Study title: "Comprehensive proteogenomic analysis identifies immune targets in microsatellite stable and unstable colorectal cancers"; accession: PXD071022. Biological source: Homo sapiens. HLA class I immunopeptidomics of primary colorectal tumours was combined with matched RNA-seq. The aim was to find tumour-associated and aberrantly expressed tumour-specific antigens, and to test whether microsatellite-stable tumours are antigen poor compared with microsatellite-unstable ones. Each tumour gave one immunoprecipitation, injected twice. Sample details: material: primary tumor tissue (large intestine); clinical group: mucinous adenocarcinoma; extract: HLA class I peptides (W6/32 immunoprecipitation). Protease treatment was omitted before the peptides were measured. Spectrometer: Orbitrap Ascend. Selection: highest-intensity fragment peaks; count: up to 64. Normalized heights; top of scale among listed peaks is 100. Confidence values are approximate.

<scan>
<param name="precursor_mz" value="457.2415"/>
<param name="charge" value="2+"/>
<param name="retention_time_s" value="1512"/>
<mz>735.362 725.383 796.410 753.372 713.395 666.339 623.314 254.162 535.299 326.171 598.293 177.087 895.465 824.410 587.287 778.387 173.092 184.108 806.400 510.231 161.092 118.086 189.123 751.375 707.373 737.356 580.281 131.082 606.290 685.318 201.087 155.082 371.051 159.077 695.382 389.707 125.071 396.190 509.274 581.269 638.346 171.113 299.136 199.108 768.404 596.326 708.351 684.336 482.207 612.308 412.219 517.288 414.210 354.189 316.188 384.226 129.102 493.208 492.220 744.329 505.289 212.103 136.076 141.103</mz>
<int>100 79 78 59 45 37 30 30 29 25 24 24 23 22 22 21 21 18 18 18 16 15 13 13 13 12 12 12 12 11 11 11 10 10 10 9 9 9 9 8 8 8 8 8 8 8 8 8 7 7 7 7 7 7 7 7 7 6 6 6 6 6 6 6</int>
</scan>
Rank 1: AEGRPSPTV
How sure: confident, 98%
Next best: none
Modified residues: none | Matched intensity: 16% | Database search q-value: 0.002 | Protein match: Immunoglobulin superfamily member 10 (IGSF10, Q6WRI0) | Species: Homo sapiens | Neutral mass: 912.468 Da
Annotation:
118.086  y1
173.092  a2
201.087  b2
316.188  y3
414.210  b4
580.281  b6-H2O
581.269  b6-NH3
598.293  b6
695.382  y7-H2O
713.395  y7
778.387  b8-H2O
Probable co-eluting peptide: RPPPSMSAA/2 at m/z 457.23, with y2 161.092, b2 254.162, b5 535.299, b6 666.339, b7 753.372, b8 824.410